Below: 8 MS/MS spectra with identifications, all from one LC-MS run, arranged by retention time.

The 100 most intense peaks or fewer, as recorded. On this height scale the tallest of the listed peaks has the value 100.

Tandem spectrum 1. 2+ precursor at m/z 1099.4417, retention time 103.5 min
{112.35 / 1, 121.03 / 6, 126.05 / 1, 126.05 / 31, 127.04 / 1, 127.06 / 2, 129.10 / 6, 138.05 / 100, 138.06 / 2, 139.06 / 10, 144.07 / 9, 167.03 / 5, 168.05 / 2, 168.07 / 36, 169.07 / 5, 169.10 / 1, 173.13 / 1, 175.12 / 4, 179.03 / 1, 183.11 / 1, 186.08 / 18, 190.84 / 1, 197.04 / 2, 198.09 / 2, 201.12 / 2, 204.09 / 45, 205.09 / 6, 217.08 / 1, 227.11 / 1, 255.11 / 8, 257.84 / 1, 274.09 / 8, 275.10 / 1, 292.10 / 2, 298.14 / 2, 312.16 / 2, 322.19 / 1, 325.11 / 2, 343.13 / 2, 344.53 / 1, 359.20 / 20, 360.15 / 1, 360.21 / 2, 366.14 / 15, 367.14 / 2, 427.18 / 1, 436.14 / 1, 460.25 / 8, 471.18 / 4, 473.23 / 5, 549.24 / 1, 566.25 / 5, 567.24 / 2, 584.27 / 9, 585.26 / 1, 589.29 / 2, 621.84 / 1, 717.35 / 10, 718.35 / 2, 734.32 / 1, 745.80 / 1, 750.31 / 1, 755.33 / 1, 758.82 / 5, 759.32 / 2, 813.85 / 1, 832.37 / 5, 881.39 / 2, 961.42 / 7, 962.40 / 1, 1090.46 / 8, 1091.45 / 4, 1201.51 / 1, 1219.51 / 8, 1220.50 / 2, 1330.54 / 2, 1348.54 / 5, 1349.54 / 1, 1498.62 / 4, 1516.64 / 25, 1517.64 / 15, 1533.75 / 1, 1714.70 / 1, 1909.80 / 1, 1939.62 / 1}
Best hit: LSEGS[Phospho]QPAEEEEDQETPSR (probable, 90%) or LS[Phospho]EGSQPAEEEEDQETPSR (outside chance, 10%)
Calculated monoisotopic mass: 2196.8696 Da
Bonds covered: 12 of 18
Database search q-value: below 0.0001
Species: Homo sapiens
Ions assigned, assuming the first:
* 175.12 = y1
* 359.20 = y3
* 460.25 = y4
* 589.29 = y5
* 717.35 = y6
* 832.37 = y7
* 961.42 = y8
* 1090.46 = y9
* 1219.51 = y10
* 1348.54 = y11
* 1516.64 = y13
* 758.82 = y13++
* 201.12 = b2
* 1201.51 = y10-H2O
* 1330.54 = y11-H2O
* 1498.62 = y13-H2O
* 750.31 = y13-NH3++
* 813.85 = y14-H2O++
* 183.11 = b2-H2O
* 312.16 = b3-H2O
* 584.27 = b6-H3PO4
* 881.39 = b9-H3PO4
* 173.13 = a2
* 298.14 = int(PAE)
* 427.18 = int(PAEE)
* 360.21 = y3 isotope
* 718.35 = y6 isotope
* 759.32 = y13++ isotope
* 1349.54 = y11 isotope
* 1517.64 = y13 isotope

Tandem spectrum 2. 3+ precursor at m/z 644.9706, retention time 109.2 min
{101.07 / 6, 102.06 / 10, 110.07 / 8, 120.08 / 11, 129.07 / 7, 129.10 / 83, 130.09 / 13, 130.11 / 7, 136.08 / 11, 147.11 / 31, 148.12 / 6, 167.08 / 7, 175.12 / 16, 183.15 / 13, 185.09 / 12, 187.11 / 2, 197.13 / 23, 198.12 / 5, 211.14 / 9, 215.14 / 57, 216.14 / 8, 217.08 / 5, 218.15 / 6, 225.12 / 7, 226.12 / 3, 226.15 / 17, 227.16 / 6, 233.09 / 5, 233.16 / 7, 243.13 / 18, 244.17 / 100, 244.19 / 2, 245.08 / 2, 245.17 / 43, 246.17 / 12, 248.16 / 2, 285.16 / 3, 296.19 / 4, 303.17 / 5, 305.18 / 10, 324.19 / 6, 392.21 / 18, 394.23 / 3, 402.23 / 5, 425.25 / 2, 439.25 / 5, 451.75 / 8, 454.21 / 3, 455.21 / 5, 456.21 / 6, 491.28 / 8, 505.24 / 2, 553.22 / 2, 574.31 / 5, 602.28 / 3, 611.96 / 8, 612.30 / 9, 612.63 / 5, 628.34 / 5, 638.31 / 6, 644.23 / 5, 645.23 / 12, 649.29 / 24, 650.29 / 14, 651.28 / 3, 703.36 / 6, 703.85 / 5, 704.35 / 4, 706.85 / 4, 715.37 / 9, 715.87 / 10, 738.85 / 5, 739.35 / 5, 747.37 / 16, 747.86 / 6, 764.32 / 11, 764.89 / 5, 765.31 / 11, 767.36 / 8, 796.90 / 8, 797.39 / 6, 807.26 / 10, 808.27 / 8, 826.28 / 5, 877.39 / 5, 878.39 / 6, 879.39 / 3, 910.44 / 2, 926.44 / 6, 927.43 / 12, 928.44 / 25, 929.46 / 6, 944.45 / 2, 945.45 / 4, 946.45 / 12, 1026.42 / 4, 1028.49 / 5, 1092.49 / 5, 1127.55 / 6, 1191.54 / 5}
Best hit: ELVSSKVS[Phospho]GAQEM[Oxidation]VSSAK (probable, 95%)
Calculated monoisotopic mass: 1931.8911 Da
Bonds covered: 8 of 17
Species: Homo sapiens
Ions assigned:
* 147.11 = y1
* 218.15 = y2
* 305.18 = y3
* 392.21 = y4
* 491.28 = y5
* 638.31 = y6
* 767.36 = y7
* 243.13 = b2
* 129.10 = y1-H2O
* 130.09 = y1-NH3
* 703.36 = y7-CH4SO
* 878.39 = y8-NH3
* 1092.49 = y11-H3PO4
* 703.85 = y14-H3PO4++
* 747.37 = y15-H3PO4++
* 796.90 = y16-H3PO4++
* 225.12 = b2-H2O
* 324.19 = b3-H2O
* 102.06 = a1
* 215.14 = a2
* 285.16 = int(SSK-H2O)
* 303.17 = int(SSK)
* 402.23 = int(VSSK)
* 101.07 = Imm-Q
* 130.11 = y1-H2O isotope
* 148.12 = y1 isotope
* 704.35 = y14-H3PO4++ isotope
* 879.39 = y8-NH3 isotope

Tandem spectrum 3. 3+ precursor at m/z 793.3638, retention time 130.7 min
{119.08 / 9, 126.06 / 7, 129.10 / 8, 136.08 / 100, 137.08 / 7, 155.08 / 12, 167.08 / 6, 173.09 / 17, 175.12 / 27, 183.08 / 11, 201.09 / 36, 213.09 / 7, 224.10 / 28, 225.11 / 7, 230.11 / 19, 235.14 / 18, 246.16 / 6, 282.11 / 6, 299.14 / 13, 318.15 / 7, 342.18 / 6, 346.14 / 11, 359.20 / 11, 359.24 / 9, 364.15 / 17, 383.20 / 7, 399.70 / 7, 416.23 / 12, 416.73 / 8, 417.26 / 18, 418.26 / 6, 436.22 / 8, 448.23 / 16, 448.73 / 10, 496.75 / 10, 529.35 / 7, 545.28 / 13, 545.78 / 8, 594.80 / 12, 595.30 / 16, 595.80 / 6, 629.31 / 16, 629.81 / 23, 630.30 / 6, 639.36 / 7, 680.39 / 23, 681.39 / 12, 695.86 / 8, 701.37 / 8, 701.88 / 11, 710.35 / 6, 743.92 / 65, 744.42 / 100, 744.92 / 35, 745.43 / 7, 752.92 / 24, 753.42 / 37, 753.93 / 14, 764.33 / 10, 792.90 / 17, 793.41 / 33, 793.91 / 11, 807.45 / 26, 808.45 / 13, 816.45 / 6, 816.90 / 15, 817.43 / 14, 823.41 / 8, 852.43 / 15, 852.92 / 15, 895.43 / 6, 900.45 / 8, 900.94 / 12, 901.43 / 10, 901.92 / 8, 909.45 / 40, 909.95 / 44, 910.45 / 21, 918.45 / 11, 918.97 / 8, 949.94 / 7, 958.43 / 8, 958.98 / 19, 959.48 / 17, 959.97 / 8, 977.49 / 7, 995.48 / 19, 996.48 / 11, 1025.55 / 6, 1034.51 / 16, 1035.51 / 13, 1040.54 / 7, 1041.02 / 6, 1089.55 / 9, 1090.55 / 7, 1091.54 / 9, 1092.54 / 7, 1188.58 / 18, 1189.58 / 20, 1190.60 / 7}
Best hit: EAYVNANQARVS[Phospho]PSTSYTPSR (secure, 98%)
Calculated monoisotopic mass: 2377.0700 Da
Bonds covered: 7 of 20
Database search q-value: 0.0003
Species: Homo sapiens
Ions assigned:
* 175.12 = y1
* 359.20 = y3
* 710.35 = y6
* 995.48 = y9
* 958.43 = y17++
* 201.09 = b2
* 364.15 = b3
* 342.18 = y3-NH3
* 695.86 = y13-H3PO4++
* 816.90 = y15-H3PO4++
* 852.43 = y16-H3PO4++
* 909.45 = y17-H3PO4++
* 958.98 = y18-H3PO4++
* 183.08 = b2-H2O
* 346.14 = b3-H2O
* 173.09 = a2
* 136.08 = Imm-Y
* 137.08 = Imm-Y isotope
* 852.92 = y16-H3PO4++ isotope
* 909.95 = y17-H3PO4++ isotope
* 910.45 = y17-H3PO4++ 2nd isotope
* 959.48 = y18-H3PO4++ isotope
* 959.97 = y18-H3PO4++ 2nd isotope
* 996.48 = y9 isotope

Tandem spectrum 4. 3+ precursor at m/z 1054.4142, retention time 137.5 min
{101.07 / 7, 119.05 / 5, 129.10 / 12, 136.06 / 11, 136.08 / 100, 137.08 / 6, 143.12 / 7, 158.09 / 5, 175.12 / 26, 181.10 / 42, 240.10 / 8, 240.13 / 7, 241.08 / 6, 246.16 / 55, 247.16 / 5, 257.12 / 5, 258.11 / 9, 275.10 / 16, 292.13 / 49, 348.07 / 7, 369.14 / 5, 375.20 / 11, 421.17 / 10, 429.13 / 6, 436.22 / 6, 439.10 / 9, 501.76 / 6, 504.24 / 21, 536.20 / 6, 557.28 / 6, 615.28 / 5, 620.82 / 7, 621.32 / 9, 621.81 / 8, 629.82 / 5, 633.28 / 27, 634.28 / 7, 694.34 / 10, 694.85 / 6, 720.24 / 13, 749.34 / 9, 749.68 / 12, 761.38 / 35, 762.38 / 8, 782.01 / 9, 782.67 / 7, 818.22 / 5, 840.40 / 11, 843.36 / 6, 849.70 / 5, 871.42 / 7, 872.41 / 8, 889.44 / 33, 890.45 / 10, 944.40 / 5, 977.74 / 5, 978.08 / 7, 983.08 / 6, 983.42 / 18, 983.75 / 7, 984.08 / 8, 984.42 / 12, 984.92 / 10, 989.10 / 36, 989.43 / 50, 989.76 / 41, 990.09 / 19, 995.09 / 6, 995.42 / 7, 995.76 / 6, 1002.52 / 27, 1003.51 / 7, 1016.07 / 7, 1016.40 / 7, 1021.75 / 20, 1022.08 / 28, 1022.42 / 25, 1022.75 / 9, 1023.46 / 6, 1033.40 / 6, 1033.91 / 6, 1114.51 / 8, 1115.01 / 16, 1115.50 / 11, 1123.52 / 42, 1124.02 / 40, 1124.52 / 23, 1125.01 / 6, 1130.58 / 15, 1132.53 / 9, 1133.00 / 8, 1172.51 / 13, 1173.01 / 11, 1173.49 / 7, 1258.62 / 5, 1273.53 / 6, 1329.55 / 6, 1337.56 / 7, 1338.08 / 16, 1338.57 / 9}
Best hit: YQEDS[Phospho]DPERS[Phospho]DYEEQQLQKEEEAR (secure, 99%)
Calculated monoisotopic mass: 3160.2184 Da
Bonds covered: 16 of 23
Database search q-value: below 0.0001
Species: Homo sapiens
Ions assigned:
* 175.12 = y1
* 246.16 = y2
* 375.20 = y3
* 504.24 = y4
* 633.28 = y5
* 761.38 = y6
* 889.44 = y7
* 1002.52 = y8
* 501.76 = y8++
* 1130.58 = y9
* 1258.62 = y10
* 629.82 = y10++
* 694.34 = y11++
* 840.40 = y13++
* 1172.51 = y18++
* 292.13 = b2
* 421.17 = b3
* 536.20 = b4
* 818.22 = b6
* 158.09 = y1-NH3
* 615.28 = y5-H2O
* 871.42 = y7-H2O
* 872.41 = y7-NH3
* 436.22 = y7-H2O++
* 557.28 = y9-NH3++
* 620.82 = y10-H2O++
* 621.32 = y10-NH3++
* 1123.52 = y18-H3PO4++
* 275.10 = b2-NH3
* 720.24 = b6-H3PO4
* 1021.75 = parent-H3PO4+++
* 240.10 = int(QE-H2O)
* 257.12 = int(QQ)
* 258.11 = int(QE)
* 101.07 = Imm-Q
* 136.08 = Imm-Y
* 137.08 = Imm-Y isotope
* 247.16 = y2 isotope
* 634.28 = y5 isotope
* 694.85 = y11++ isotope
* 762.38 = y6 isotope
* 890.45 = y7 isotope
* 1022.08 = parent-H3PO4+++ isotope
* 1022.42 = parent-H3PO4+++ 2nd isotope
* 1022.75 = parent-H3PO4+++ 3rd isotope
* 1124.02 = y18-H3PO4++ isotope
* 1124.52 = y18-H3PO4++ 2nd isotope
* 1173.01 = y18++ isotope

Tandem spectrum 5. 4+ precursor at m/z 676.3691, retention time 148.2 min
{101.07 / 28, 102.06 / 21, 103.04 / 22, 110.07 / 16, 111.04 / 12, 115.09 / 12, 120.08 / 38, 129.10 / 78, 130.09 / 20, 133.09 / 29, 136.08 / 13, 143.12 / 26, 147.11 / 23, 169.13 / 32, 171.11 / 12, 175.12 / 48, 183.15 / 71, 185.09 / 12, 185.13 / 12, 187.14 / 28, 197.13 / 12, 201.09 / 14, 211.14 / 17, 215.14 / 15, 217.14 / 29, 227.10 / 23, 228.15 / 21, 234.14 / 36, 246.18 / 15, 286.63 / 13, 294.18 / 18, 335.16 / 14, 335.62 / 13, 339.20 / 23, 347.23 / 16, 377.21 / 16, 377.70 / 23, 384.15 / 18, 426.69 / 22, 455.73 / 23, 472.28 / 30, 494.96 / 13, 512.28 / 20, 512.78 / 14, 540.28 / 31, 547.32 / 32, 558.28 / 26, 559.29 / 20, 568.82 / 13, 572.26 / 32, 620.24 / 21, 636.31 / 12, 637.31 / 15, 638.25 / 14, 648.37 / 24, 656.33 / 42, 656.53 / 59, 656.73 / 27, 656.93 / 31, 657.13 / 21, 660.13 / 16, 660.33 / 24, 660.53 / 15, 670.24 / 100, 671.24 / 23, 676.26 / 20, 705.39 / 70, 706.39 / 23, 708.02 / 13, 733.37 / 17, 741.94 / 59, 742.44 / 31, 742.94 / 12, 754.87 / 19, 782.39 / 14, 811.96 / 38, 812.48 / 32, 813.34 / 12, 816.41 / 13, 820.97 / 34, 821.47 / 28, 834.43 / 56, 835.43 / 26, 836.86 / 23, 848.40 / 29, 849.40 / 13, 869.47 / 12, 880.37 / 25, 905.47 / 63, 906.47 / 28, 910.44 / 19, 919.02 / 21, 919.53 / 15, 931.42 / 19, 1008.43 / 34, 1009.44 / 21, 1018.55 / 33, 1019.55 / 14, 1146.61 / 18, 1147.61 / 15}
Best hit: KASSPSPLTIGT[Phospho]PESQRKPSIILSK (probable, 85%) or anything else (outside chance, 15%)
Calculated monoisotopic mass: 2701.4415 Da
Bonds covered: 6 of 24
Species: Homo sapiens
Ions assigned:
* 147.11 = y1
* 234.14 = y2
* 347.23 = y3
* 741.94 = y13++
* 494.96 = y13+++
* 558.28 = b6
* 869.47 = b9
* 129.10 = y1-H2O
* 130.09 = y1-NH3
* 811.96 = y15-H3PO4++
* 919.02 = y17-H3PO4++
* 540.28 = b6-H2O
* 782.39 = b16-H3PO4++
* 101.07 = Imm-Q
* 102.06 = Imm-E
* 559.29 = b6 isotope
* 742.44 = y13++ isotope
* 919.53 = y17-H3PO4++ isotope

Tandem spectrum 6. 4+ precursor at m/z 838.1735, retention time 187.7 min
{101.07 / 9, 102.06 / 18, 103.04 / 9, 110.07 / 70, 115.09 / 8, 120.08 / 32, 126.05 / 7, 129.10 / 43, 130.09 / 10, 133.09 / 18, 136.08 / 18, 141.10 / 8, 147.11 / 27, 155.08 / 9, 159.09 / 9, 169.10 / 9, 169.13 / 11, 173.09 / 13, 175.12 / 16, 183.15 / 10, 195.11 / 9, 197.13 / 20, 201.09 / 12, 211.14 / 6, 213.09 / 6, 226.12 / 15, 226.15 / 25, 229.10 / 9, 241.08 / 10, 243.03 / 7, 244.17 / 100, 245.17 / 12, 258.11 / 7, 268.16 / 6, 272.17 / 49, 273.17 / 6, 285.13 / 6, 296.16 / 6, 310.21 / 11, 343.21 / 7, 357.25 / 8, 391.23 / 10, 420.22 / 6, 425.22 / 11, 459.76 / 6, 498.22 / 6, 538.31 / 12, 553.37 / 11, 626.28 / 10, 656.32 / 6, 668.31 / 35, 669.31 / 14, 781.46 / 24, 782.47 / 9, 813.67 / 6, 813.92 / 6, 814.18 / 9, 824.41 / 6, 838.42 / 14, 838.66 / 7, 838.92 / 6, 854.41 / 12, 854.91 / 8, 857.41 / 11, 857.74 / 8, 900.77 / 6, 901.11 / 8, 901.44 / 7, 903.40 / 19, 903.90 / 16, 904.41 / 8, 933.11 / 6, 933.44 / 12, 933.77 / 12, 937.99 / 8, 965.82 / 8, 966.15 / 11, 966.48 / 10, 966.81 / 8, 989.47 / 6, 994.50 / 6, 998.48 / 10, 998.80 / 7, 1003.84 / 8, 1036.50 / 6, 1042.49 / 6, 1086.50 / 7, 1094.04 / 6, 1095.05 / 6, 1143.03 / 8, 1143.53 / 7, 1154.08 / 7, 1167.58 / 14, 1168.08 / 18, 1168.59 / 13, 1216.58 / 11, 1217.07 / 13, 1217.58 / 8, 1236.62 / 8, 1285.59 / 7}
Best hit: AQRENS[Phospho]PAAFPDREGVPPTALFHPMPVLPK (probable, 90%)
Calculated monoisotopic mass: 3348.6479 Da
Bonds covered: 9 of 29
Species: Homo sapiens
Ions assigned:
* 147.11 = y1
* 244.17 = y2
* 357.25 = y3
* 553.37 = y5
* 781.46 = y7
* 391.23 = y7++
* 459.76 = y8++
* 903.40 = b16++
* 1086.50 = b20++
* 1143.03 = b21++
* 1216.58 = b22++
* 933.11 = b25+++
* 998.48 = b27+++
* 129.10 = y1-H2O
* 130.09 = y1-NH3
* 226.15 = y2-H2O
* 668.31 = b6-H3PO4
* 854.41 = b16-H3PO4++
* 1094.04 = b21-H3PO4++
* 1167.58 = b22-H3PO4++
* 813.67 = parent-H3PO4++++
* 141.10 = int(PA-CO)
* 155.08 = int(TA-H2O)
* 169.10 = int(PA)
* 169.13 = int(VP-CO)
* 173.09 = int(TA)
* 183.15 = int(LP-CO)
* 195.11 = int(PP)
* 197.13 = int(VP)
* 211.14 = int(LP)
* 213.09 = int(PD)
* 229.10 = int(PM)
* 285.13 = int(FH)
* 296.16 = int(PPT)
* 310.21 = int(PVL)
* 425.22 = int(PMPV)
* 538.31 = int(PMPVL)
* 101.07 = Imm-Q
* 102.06 = Imm-E
* 110.07 = Imm-H
* 120.08 = Imm-F
* 245.17 = y2 isotope
* 669.31 = b6-H3PO4 isotope
* 782.47 = y7 isotope
* 813.92 = parent-H3PO4++++ isotope
* 814.18 = parent-H3PO4++++ 2nd isotope
* 854.91 = b16-H3PO4++ isotope
* 903.90 = b16++ isotope
* 904.41 = b16++ 2nd isotope
* 933.44 = b25+++ isotope
* 933.77 = b25+++ 2nd isotope
* 1143.53 = b21++ isotope
* 1168.08 = b22-H3PO4++ isotope
* 1168.59 = b22-H3PO4++ 2nd isotope
* 1217.07 = b22++ isotope
* 1217.58 = b22++ 2nd isotope

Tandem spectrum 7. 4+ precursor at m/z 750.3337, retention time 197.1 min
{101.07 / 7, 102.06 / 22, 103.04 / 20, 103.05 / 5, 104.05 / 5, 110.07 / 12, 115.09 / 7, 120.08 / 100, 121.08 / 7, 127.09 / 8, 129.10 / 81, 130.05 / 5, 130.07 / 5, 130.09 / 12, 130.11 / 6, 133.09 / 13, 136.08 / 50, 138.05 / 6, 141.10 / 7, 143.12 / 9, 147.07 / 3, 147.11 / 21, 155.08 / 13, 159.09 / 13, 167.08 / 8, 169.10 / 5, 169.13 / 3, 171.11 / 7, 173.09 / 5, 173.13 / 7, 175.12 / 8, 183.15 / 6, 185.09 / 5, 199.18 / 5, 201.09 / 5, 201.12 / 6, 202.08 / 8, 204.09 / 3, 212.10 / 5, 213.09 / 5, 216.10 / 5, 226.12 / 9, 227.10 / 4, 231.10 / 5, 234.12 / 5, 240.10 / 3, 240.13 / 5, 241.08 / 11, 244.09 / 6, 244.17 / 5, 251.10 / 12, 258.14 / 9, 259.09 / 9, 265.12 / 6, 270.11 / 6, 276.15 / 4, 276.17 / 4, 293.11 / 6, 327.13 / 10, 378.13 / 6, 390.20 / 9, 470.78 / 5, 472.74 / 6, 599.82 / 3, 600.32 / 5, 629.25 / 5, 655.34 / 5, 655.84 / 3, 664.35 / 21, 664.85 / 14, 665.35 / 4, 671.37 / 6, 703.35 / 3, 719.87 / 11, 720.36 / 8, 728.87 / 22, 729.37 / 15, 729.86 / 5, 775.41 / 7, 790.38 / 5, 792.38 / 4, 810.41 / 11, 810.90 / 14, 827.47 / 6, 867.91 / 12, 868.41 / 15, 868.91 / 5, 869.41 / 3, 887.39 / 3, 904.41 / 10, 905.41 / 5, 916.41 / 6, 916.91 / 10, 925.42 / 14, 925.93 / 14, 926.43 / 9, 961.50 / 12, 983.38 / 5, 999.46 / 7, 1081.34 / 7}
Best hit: FKGPGDTSNFDDYEEEEIRVS[Phospho]INEK (secure, 99%)
Calculated monoisotopic mass: 2997.2917 Da
Bonds covered: 8 of 24
Species: Homo sapiens
Ions assigned:
* 147.11 = y1
* 276.15 = y2
* 390.20 = y3
* 916.91 = y14++
* 276.17 = b2
* 703.35 = b7
* 790.38 = b8
* 904.41 = b9
* 129.10 = y1-H2O
* 130.09 = y1-NH3
* 258.14 = y2-H2O
* 327.13 = y5-NH3++
* 671.37 = y6-H3PO4
* 827.47 = y7-H3PO4
* 470.78 = y8-H3PO4++
* 599.82 = y10-H3PO4++
* 664.35 = y11-H3PO4++
* 728.87 = y12-H3PO4++
* 810.41 = y13-H3PO4++
* 867.91 = y14-H3PO4++
* 925.42 = y15-H3PO4++
* 887.39 = b9-NH3
* 212.10 = int(GPG)
* 378.13 = int(FDD)
* 102.06 = Imm-E
* 120.08 = Imm-F
* 136.08 = Imm-Y
* 121.08 = Imm-F isotope
* 664.85 = y11-H3PO4++ isotope
* 665.35 = y11-H3PO4++ 2nd isotope
* 729.37 = y12-H3PO4++ isotope
* 729.86 = y12-H3PO4++ 2nd isotope
* 868.41 = y14-H3PO4++ isotope
* 868.91 = y14-H3PO4++ 2nd isotope
* 869.41 = y14-H3PO4++ 3rd isotope
* 905.41 = b9 isotope
* 925.93 = y15-H3PO4++ isotope
* 926.43 = y15-H3PO4++ 2nd isotope

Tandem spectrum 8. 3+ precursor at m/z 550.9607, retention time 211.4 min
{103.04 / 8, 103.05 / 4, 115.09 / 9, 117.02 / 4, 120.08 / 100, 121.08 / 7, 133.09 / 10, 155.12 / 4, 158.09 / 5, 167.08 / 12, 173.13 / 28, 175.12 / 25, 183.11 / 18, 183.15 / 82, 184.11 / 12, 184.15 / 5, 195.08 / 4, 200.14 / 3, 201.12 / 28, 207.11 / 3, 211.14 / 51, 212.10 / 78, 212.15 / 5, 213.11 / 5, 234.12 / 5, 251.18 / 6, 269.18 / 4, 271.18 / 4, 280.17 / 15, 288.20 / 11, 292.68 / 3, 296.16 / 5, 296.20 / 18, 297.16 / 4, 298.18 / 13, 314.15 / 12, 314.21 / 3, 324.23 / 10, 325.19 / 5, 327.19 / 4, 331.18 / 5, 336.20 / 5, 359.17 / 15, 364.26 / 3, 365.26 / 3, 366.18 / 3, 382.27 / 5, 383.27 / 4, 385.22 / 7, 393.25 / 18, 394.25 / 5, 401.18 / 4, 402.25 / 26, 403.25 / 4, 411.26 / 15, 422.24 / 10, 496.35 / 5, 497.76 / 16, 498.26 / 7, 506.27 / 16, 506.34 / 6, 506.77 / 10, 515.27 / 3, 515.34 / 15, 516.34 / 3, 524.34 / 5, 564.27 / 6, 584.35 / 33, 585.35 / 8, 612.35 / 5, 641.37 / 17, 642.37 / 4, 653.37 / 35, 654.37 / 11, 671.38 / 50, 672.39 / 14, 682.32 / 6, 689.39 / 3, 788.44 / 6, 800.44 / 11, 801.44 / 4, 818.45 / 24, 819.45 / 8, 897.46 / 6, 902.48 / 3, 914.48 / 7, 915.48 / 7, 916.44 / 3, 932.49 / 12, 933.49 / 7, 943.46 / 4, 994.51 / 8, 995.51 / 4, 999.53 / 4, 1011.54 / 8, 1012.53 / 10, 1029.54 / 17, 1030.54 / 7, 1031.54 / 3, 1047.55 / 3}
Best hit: ISLPLPNFSS[Phospho]LNLR (secure, 98%)
Calculated monoisotopic mass: 1649.8542 Da
Bonds covered: 7 of 13
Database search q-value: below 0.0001
Species: Homo sapiens
Ions assigned:
* 175.12 = y1
* 288.20 = y2
* 402.25 = y3
* 564.27 = y9++
* 201.12 = b2
* 314.21 = b3
* 411.26 = b4
* 524.34 = b5
* 158.09 = y1-NH3
* 271.18 = y2-NH3
* 385.22 = y3-NH3
* 584.35 = y5-H3PO4
* 292.68 = y5-H3PO4++
* 671.38 = y6-H3PO4
* 336.20 = y6-H3PO4++
* 818.45 = y7-H3PO4
* 932.49 = y8-H3PO4
* 1029.54 = y9-H3PO4
* 515.27 = y9-H3PO4++
* 183.11 = b2-H2O
* 296.20 = b3-H2O
* 393.25 = b4-H2O
* 506.34 = b5-H2O
* 173.13 = a2
* 383.27 = a4
* 496.35 = a5
* 183.15 = int(LP-CO)
* 184.11 = int(PN-CO)
* 211.14 = int(LP)
* 212.10 = int(PN)
* 280.17 = int(SLP-H2O)
* 298.18 = int(SLP)
* 324.23 = int(LPL)
* 325.19 = int(LPN)
* 359.17 = int(PNF)
* 422.24 = int(PLPN)
* 120.08 = Imm-F
* 121.08 = Imm-F isotope
* 184.15 = int(LP-CO) isotope
* 212.15 = int(LP) isotope
* 213.11 = int(PN) isotope
* 394.25 = b4-H2O isotope
* 403.25 = y3 isotope
* 585.35 = y5-H3PO4 isotope
* 672.39 = y6-H3PO4 isotope
* 819.45 = y7-H3PO4 isotope
* 933.49 = y8-H3PO4 isotope
* 1030.54 = y9-H3PO4 isotope
* 1031.54 = y9-H3PO4 2nd isotope

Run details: Species: Homo sapiens. The sample: health: multiple myeloma; strain: AMO-1; extract: phosphopeptide enrichment (Fe3+-IMAC). Protease for the digest: trypsin. MS/MS on Q Exactive Plus, fragmentation by HCD.